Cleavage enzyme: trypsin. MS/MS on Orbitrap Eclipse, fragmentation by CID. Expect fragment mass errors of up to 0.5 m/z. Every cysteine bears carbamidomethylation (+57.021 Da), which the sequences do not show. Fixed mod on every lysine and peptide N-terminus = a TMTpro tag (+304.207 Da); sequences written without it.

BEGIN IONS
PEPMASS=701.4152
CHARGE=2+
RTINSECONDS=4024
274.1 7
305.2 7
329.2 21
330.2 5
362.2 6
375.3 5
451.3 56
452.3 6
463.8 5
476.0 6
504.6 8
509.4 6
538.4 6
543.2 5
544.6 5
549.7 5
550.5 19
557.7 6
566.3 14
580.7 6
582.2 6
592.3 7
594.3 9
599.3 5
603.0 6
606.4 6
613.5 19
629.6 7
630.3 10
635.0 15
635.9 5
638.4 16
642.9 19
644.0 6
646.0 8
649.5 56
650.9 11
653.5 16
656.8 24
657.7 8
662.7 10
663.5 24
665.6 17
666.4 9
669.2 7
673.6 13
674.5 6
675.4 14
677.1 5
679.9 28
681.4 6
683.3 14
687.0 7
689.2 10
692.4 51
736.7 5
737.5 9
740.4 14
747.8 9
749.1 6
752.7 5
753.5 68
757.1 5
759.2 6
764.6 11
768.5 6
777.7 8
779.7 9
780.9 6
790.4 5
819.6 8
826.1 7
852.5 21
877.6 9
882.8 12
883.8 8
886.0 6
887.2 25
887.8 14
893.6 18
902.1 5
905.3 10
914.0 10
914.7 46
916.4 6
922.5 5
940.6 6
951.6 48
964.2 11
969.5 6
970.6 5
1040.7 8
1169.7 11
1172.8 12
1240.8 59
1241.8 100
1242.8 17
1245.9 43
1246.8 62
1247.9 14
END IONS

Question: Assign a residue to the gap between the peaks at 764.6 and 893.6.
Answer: Peak-to-peak difference 129.0; matches glutamate (E), residue mass 129.0.

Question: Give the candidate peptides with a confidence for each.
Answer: GFEDVVK 0.99

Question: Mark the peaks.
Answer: b1 (362.2) | y1 (451.3) | y1 isotope (452.3) | b2 (509.4) | y2 (550.5) | b3 (638.4) | y3 (649.5) | prec-H2O²⁺ (692.4) | b4 (753.5) | y4 (764.6) | b5 (852.5) | y5 (893.6) | b6 (951.6) | y6 (1040.7)